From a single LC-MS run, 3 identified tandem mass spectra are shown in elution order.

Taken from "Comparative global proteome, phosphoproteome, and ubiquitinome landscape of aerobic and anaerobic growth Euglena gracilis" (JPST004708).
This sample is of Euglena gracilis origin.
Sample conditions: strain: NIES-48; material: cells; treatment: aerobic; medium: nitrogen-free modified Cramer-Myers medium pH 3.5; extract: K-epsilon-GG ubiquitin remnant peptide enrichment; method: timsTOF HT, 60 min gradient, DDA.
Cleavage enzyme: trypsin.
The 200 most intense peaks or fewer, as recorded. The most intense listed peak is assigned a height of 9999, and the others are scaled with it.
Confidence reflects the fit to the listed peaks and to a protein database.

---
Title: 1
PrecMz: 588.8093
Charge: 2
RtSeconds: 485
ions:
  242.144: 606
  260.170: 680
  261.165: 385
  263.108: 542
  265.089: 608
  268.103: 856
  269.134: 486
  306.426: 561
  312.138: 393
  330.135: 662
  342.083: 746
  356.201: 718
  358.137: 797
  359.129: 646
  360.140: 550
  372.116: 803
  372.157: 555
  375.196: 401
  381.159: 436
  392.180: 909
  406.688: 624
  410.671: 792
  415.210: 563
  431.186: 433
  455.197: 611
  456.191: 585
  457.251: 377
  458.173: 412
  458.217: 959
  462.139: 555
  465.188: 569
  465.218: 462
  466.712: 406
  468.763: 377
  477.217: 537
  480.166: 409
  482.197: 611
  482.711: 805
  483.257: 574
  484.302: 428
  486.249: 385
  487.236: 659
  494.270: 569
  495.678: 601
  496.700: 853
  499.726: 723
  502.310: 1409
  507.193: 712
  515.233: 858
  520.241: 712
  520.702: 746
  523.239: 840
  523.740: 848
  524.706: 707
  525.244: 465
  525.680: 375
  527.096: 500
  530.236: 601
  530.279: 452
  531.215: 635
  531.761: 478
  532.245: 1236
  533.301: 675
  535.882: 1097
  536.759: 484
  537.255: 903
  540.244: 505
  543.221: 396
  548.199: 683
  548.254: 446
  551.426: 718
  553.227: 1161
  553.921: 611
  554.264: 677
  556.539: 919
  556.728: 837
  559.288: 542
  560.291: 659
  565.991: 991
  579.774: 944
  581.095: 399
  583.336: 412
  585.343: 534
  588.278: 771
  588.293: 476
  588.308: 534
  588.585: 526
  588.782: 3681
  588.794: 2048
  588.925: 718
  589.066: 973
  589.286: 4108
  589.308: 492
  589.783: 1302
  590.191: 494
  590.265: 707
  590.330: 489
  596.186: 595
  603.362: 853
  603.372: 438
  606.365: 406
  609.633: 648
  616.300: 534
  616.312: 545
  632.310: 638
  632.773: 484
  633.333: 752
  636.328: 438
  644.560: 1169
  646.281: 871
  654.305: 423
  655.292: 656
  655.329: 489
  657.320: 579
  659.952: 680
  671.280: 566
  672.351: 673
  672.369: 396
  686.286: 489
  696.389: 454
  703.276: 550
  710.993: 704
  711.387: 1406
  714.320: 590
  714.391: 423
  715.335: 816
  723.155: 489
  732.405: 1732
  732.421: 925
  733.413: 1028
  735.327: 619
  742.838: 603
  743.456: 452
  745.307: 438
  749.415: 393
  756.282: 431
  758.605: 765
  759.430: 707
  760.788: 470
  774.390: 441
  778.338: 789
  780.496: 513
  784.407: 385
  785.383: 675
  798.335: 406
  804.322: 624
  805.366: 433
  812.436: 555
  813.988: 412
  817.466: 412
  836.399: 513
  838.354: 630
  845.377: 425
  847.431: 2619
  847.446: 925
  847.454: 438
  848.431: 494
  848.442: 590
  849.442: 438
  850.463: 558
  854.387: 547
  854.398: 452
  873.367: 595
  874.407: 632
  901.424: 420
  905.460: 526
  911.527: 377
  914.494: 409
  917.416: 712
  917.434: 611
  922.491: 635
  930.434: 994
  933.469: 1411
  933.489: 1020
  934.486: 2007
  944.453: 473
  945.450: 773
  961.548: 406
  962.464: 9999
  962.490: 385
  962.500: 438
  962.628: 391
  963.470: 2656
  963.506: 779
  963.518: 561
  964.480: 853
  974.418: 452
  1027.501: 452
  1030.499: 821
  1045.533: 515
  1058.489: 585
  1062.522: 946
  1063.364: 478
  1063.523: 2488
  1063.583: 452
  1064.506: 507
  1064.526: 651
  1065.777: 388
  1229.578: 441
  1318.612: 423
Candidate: LTDDETK[+114.0429]LK
Confidence in the match: 0.90
Not ruled out: LTDDETKLK[+114.0429] (0.05)
Positional isomers that this scan does not fully resolve.
Modifications: a diglycine remnant of ubiquitin on K7
Explained intensity: 13%
Precursor neutral mass: 1175.604 Da
Peaks accounted for, taking the likeliest candidate:
962.464  y7
1063.523  y8
732.421  y5
847.446  y6
1030.499  b8
945.450  y7-NH3
917.416  b7
1064.526  y8 iso1
848.442  y6 iso1
944.453  y7-H2O
603.372  y4
849.442  y6 iso2

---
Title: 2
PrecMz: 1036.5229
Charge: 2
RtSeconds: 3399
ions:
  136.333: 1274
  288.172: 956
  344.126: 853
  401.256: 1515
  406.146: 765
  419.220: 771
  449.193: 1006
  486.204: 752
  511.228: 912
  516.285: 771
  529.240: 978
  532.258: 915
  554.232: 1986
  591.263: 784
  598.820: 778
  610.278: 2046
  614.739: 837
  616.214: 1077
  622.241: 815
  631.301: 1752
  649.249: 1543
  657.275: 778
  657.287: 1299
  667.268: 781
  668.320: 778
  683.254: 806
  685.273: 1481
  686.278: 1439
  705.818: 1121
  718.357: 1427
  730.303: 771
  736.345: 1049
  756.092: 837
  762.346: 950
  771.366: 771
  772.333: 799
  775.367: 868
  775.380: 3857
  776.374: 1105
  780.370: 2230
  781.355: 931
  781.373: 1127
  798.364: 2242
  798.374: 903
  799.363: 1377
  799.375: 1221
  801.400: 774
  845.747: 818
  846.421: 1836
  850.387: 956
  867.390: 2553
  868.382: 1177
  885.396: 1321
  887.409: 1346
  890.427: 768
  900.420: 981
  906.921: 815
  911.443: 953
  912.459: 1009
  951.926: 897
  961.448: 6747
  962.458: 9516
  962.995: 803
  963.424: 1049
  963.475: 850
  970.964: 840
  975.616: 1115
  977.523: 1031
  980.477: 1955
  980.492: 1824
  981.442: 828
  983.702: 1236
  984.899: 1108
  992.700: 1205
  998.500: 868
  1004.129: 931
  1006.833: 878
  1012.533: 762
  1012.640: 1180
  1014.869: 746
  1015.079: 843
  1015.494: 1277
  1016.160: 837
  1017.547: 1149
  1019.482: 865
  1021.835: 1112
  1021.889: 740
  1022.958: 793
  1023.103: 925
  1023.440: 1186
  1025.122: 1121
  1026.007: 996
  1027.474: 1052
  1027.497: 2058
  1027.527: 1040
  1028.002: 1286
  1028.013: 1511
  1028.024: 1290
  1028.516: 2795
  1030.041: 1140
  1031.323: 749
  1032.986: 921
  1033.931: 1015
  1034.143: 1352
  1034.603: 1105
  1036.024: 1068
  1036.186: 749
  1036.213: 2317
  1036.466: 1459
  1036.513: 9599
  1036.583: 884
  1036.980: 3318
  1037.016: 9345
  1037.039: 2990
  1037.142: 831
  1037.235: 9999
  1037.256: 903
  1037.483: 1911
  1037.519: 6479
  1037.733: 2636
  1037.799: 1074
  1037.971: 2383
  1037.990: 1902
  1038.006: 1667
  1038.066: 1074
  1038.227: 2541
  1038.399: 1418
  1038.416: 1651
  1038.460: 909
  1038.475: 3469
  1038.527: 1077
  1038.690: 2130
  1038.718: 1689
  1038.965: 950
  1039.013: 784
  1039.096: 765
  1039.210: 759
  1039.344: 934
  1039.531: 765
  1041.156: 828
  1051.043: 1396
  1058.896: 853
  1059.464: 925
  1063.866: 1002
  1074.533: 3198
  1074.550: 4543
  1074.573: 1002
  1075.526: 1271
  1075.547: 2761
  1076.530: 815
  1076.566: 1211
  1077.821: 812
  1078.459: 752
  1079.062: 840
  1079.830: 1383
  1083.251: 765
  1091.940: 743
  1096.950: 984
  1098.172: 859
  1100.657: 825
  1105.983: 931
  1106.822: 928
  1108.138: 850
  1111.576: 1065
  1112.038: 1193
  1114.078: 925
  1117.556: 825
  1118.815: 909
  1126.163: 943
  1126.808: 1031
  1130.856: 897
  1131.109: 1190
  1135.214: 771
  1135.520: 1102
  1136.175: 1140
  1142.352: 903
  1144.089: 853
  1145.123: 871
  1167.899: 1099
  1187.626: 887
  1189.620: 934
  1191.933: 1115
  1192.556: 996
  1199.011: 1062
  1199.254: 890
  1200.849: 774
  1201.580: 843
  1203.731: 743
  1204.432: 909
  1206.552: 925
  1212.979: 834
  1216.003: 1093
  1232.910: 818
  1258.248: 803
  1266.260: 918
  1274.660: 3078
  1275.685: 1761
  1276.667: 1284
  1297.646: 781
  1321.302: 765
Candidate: FFTASMLSIIDAGDSDIIR
Confidence in the match: 0.90
Not ruled out: none
Modifications: none
Explained intensity: 25%
Precursor neutral mass: 2071.031 Da
Peaks accounted for:
1036.513  precursor^2
1037.016  precursor^2 iso1
961.448  y9
1074.550  y10
775.380  y7
1274.660  y12
1028.516  precursor-H2O^2 iso2
1075.547  y10 iso1
867.390  b8-H2O
780.370  b7-H2O
846.421  y8
980.492  b9-H2O
1028.013  precursor-NH3^2
685.273  b6
718.357  y6
885.396  b8
1028.024  precursor-H2O^2 iso1
1076.566  y10 iso2
868.382  b8-H2O iso1
781.373  b7-H2O iso1
776.374  y7 iso1
1111.576  b10
1027.527  precursor-H2O^2
529.240  y10-NH3^2
798.374  b7
1187.626  y11
998.500  b9
962.995  y18^2
667.268  b6-H2O
1297.646  b12

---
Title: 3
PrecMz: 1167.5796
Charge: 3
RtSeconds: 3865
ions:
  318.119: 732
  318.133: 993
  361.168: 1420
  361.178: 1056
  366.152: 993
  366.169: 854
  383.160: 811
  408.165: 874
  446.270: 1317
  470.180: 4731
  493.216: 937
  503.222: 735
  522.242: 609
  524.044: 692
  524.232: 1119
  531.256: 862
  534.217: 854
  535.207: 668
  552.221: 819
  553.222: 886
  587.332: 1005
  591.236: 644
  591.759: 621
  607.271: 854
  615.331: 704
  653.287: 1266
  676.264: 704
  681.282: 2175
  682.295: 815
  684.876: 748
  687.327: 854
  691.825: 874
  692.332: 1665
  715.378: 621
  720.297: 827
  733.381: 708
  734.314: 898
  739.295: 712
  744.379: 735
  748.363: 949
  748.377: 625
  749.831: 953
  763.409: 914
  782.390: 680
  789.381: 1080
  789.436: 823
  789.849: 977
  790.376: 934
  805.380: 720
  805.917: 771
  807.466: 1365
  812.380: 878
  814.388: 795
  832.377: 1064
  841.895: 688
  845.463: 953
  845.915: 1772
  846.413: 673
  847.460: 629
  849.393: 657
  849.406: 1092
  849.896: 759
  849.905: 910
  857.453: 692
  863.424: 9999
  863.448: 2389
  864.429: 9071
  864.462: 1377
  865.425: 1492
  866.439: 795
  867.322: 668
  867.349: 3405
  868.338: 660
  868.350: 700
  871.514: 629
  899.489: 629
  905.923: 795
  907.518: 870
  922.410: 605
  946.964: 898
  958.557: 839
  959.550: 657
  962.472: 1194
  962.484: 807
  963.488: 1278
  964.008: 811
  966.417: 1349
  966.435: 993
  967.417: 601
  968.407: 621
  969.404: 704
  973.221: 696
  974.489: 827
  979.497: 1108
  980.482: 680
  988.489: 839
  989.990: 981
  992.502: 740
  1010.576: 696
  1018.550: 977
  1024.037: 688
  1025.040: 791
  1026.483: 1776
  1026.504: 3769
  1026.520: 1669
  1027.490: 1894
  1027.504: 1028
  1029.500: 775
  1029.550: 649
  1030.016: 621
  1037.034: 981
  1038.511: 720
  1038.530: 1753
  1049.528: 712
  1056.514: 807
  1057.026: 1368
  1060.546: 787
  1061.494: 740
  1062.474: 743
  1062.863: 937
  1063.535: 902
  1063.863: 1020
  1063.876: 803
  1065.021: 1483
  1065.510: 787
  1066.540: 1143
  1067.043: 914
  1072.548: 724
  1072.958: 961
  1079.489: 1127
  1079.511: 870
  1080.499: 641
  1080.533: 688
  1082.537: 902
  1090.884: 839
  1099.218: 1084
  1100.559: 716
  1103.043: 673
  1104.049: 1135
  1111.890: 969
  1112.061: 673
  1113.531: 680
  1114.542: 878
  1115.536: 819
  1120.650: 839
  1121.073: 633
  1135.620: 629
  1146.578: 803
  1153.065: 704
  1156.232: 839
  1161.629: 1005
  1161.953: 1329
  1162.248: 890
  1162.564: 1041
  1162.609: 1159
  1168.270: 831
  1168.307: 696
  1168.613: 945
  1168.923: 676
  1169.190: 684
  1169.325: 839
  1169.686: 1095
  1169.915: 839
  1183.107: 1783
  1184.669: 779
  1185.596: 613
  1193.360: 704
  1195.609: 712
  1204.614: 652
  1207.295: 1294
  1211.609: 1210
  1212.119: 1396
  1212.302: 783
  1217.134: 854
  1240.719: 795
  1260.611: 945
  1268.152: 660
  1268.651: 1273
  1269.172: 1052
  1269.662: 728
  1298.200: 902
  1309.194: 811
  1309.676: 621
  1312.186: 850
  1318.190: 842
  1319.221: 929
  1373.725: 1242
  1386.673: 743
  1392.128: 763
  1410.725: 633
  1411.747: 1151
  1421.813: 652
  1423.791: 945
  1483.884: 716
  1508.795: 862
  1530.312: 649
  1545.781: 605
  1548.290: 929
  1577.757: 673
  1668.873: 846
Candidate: [-17.0265]-QFGPGPNGEVIGFTELALIGM[+15.9949]LFSYPLEYWR
Confidence in the match: 0.90
Not ruled out: none
Modifications: cyclisation to pyroglutamate on the N-terminus and oxidation on M21
Explained intensity: 22%
Precursor neutral mass: 3499.717 Da
Peaks accounted for:
1026.504  y7
867.349  b9
863.448  y6
681.282  b7
1183.107  y19^2
845.915  y13^2
1212.119  y20^2 iso1
864.462  y6 iso1
1268.651  y21^2 iso1
653.287  y4
1373.725  y10
1211.609  y20^2
789.381  y12^2
1269.172  y21^2 iso2
1027.504  y7 iso1
966.435  b10
845.463  y6-H2O
748.363  y5-H2O
1260.611  y9
1114.542  y8 iso1
1079.511  b11
687.327  y10^2
720.297  b8-H2O
1115.536  y8 iso2
682.295  b7 iso1
1309.194  y22-NH3^2
1062.474  b11-NH3
1061.494  b11-H2O
1269.662  y21^2 iso3
1100.559  y18-H2O^2
868.350  b9 iso1
1113.531  y8
846.413  y13^2 iso1
1577.757  y12
868.338  b9 iso1
1268.152  y21^2
1080.499  b11 iso1
1410.725  y24^2
1309.676  y22-NH3^2 iso1